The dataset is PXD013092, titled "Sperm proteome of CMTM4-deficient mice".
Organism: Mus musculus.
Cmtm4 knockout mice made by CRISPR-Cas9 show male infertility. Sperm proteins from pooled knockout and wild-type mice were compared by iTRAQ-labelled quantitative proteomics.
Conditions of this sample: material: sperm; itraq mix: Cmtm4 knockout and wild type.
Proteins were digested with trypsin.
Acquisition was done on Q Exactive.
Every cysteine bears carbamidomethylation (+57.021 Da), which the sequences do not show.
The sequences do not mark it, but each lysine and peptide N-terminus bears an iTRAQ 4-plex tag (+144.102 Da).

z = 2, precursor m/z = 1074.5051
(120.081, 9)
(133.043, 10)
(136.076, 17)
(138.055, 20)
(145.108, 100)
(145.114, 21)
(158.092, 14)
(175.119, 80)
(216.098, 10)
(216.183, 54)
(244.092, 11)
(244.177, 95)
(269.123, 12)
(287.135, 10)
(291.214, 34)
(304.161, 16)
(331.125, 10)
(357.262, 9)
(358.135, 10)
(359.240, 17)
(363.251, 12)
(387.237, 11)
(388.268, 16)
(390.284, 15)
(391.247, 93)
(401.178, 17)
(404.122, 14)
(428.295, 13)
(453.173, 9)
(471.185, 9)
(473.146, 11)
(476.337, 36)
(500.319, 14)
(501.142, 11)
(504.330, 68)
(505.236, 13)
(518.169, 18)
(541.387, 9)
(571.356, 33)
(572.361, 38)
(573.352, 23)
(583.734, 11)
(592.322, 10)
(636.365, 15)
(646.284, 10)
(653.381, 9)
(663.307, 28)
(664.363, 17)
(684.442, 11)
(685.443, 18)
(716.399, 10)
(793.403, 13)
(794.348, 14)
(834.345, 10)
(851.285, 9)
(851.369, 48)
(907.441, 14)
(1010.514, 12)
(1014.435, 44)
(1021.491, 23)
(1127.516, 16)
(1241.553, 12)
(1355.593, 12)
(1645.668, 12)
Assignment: VFICENNLYGMGTSNER
Assignment confidence: almost certain, 99%
Next best: none
Monoisotopic mass: 2146.9898 Da; Intensity explained: 70%; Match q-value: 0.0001; Neutral mass: 2146.996 Da; Specificity: one end was not made by the enzyme
Peak annotations:
175.119: y(1)
304.161: y(2)
505.236: y(4)
663.307: y(6)
794.348: y(7)
851.369: y(8)
1014.435: y(9)
1127.516: y(10)
1241.553: y(11)
1355.593: y(12)
244.177: b(1)
391.247: b(2)
504.330: b(3)
664.363: b(4)
793.403: b(5)
907.441: b(6)
1021.491: b(7)
158.092: y(1)-NH3
287.135: y(2)-NH3
401.178: y(3)-NH3
646.284: y(6)-NH3
834.345: y(8)-NH3
216.183: a(1)
363.251: a(2)
476.337: a(3)
636.365: a(4)
216.098: EN-CO internal
244.092: EN internal
331.125: SNE internal
358.135: ENN internal
404.122: CEN internal
518.169: CENN internal
120.081: immonium F
133.043: immonium C(cam)
136.076: immonium Y
145.108: tag ion